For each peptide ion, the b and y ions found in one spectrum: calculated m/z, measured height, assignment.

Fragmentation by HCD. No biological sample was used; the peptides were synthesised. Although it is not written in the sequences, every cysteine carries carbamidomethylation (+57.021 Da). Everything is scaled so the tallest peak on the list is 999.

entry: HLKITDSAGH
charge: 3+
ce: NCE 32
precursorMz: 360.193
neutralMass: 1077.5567
mz: [156.077,213.098,251.150,284.135,371.167,379.245,486.194,587.242,700.326]
intensity: [999,549,679,170,320,120,230,160,70]
assignment: ["y1","y2","b2","y3","y4","b3","y5","y6","y7"]

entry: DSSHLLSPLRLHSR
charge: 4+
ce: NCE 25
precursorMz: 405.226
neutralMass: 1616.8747
mz: [175.119,203.066,262.151,293.515,322.526,327.166,334.701,370.682,391.243,427.157,439.770,443.602,472.613,483.286,501.623,512.294,539.828,540.241,596.370,653.325,664.899]
intensity: [20,40,20,220,60,10,10,20,90,50,999,160,400,559,270,10,280,90,280,40,10]
assignment: ["y1","b2","y2","y7+++","y8+++","b6++","y5++","b7++","y6++","b4","y7++","y11+++","y12+++","y8++","y13+++","y4","y9++","b5","y10++","b6","y11++"]

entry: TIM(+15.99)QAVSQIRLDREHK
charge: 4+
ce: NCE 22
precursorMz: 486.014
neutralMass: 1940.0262
mz: [147.113,215.139,362.174,427.906,460.928,477.267,484.607,527.294,561.270,576.305,598.981,614.000,641.355,690.889,726.408]
intensity: [10,200,20,20,40,30,60,80,20,999,20,20,40,20,40]
assignment: ["y1","b2","b3","y10+++","y11+++","y7++","y12+++","y13+++","b5","y14+++","b15+++","y15+++","y10++","y11++","y12++"]

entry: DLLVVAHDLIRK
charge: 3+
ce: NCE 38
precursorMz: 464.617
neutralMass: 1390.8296
mz: [229.118,303.214,342.202,391.238,416.298,426.756,476.290,525.825,529.382,582.367,644.409,781.468,852.505,951.573,1050.642]
intensity: [687,94,94,999,125,562,406,281,531,94,999,562,812,500,31]
assignment: ["b2","y2","b3","y6++","y3","y7++","y8++","y9++","y4","y10++","y5","y6","y7","y8","y9"]

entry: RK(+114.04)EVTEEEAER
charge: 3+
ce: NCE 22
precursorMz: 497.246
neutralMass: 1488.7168
mz: [175.119,304.162,314.182,317.146,364.706,375.199,381.667,429.227,432.191,493.749,504.241,528.289,558.270,593.789,627.357,633.284,658.310,728.405,762.326,857.448,863.374]
intensity: [90,130,180,110,460,360,100,490,360,420,559,110,270,90,460,999,90,320,659,210,280]
assignment: ["y1","y2","b4++","y5++","b5++","y3","y6++","b6++","y7++","b7++","y4","b3","b8++","b9++","b4","y5","b10++","b5","y6","b6","y7"]

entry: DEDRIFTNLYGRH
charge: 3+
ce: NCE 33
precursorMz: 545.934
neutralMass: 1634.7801
mz: [156.077,245.077,258.606,266.635,312.178,323.177,360.104,369.199,380.198,388.682,439.206,496.228,516.205,532.263,552.770,629.289,638.849,645.347,696.363,740.863,759.390,760.884,776.357,860.437,877.405,991.448,1104.532]
intensity: [889,80,20,150,10,100,10,719,40,40,60,60,130,999,30,250,20,250,100,30,140,30,180,90,110,300,40]
assignment: ["y1","b2","b4++","y4++","y2","y5++","b3","y3","y6++","b6++","b7++","b8++","b4","y4","b9++","b5","y10++","y5","y11++","b12++","y6","y12++","b6","y7","b7","b8","b9"]

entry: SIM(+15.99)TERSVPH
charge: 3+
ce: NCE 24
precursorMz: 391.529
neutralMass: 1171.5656
mz: [156.077,201.123,253.130,348.159,362.690,413.214,486.732,543.274]
intensity: [60,120,200,10,20,160,999,50]
assignment: ["y1","b2","y2","b3","y6++","y7++","y8++","y9++"]

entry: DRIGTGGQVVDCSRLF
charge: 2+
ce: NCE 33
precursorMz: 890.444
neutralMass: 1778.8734
mz: [166.086,272.135,279.170,385.219,435.271,442.241,522.303,543.289,657.331,682.334,698.338,751.362,785.390,797.361,807.904,832.930,884.458,896.429,983.527,995.498,1098.554,1180.578,1237.599,1395.669]
intensity: [49,180,65,65,33,16,49,33,49,753,16,328,82,147,49,999,131,115,164,49,344,16,65,49]
assignment: ["y1","b2","y2","b3","y3","b4","y4","b5","b7","y5","y13++","b14++","b8","y6","b15++","y15++","b9","y7","b10","y8","b11","y10","y11","y13"]

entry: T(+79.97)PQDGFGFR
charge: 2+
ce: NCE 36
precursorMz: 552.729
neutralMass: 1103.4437
mz: [175.119,322.187,379.209,462.222,526.277,583.299,698.326,826.384,923.437]
intensity: [220,50,200,170,70,769,999,490,450]
assignment: ["y1","y2","y3","y8++","y4","y5","y6","y7","y8"]

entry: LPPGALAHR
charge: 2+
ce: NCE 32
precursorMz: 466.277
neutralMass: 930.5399
mz: [175.119,211.144,312.178,361.209,383.215,409.735,496.299,567.336,624.358,721.410,818.463]
intensity: [90,140,10,330,30,769,20,10,100,999,20]
assignment: ["y1","b2","y2","y7++","y3","y8++","y4","y5","y6","y7","y8"]

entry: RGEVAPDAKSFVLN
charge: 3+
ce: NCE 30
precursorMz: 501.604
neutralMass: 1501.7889
mz: [133.061,246.145,343.172,398.701,442.241,495.766,506.265,513.278,579.799,629.333,685.875,725.358,778.446,796.395,893.473,924.490,990.525]
intensity: [999,190,70,20,300,60,60,619,100,100,40,220,30,240,50,150,50]
assignment: ["y1","y2","b3","b8++","b4","y9++","b10++","b5","b11++","b12++","b13++","b7","y7","b8","y8","b9","y9"]

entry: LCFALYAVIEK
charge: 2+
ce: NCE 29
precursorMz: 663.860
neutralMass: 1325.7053
mz: [147.113,274.122,276.155,389.239,421.190,488.308,492.228,559.345,607.318,722.408,835.492,906.529,1053.598,1213.629]
intensity: [140,829,90,150,180,120,170,160,90,420,390,579,999,100]
assignment: ["y1","b2","y2","y3","b3","y4","b4","y5","y10++","y6","y7","y8","y9","y10"]

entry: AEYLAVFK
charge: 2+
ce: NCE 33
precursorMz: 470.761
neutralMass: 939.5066
mz: [147.113,201.087,289.189,294.181,364.150,370.721,393.250,464.287,577.371,740.434]
intensity: [370,100,10,959,30,20,320,999,579,310]
assignment: ["y1","b2","y5++","y2","b3","y6++","y3","y4","y5","y6"]